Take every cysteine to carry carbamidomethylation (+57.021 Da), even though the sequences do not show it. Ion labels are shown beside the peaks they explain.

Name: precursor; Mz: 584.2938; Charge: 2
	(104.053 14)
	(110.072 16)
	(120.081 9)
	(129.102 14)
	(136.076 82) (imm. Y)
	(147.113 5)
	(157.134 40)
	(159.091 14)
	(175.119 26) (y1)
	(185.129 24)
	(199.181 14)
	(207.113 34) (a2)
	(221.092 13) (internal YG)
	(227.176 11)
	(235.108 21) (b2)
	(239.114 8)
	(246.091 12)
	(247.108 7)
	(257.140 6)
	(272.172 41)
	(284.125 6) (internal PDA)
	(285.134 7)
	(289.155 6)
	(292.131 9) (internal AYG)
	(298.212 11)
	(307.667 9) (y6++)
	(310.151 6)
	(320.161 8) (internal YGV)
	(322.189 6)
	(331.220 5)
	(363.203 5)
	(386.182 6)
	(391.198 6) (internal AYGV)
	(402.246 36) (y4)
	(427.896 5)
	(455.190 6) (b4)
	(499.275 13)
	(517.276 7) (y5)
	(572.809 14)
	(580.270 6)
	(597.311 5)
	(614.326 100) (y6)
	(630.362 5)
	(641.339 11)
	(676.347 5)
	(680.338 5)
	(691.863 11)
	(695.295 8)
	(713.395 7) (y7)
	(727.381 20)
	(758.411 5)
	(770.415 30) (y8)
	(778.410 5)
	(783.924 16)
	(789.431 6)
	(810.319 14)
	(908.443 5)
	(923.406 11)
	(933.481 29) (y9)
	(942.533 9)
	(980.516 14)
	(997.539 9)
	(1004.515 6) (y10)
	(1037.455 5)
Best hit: YAYGVPDAVGR
Match confidence: 0.99
Mods: none; Formula: C53H78N14O16; Calculated monoisotopic mass: 1166.5720 Da; Precursor mass error: +0.9 ppm; Bonds covered: 8 of 10

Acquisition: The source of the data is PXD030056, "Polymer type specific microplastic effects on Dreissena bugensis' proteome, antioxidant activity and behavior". Source species: Dreissena rostriformis bugensis. Recorded for this sample: material: digestive gland. The protease used was trypsin. Which instrument? Q Exactive HF-X.